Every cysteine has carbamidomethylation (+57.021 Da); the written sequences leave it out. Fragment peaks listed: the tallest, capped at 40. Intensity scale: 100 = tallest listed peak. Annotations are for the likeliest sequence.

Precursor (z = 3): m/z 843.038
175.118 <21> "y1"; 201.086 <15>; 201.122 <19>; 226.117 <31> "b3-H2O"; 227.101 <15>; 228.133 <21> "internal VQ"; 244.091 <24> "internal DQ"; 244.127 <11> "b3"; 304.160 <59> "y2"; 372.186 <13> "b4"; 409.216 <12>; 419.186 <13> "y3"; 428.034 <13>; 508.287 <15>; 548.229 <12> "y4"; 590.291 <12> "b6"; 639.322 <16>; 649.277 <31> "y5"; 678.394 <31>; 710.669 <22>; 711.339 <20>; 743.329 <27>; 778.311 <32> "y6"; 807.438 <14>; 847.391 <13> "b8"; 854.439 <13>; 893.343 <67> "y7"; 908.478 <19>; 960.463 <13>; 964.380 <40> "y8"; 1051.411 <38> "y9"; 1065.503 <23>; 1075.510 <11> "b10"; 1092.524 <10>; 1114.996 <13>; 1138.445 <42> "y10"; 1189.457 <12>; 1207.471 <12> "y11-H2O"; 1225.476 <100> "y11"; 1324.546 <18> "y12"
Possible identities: {"GSVQFAQEIDQVSSSADETEDER": "99%"}
Modified residues: none | Elemental formula: C102H159N29O46 | Calculated monoisotopic mass: 2526.0994 Da | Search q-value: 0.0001 | Order taken from the database: G1-V3, F5-A6, Q7-E8, I9-D10

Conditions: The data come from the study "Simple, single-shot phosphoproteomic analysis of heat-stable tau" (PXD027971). The study covers Macaca mulatta and Rattus norvegicus. Sample conditions: material: dorsolateral prefrontal cortex; time: 7 years of age; age group: young; extract: heat-stable fraction, TiO2 phosphopeptide enrichment. Digest: trypsin. Note that the instrument was Q Exactive.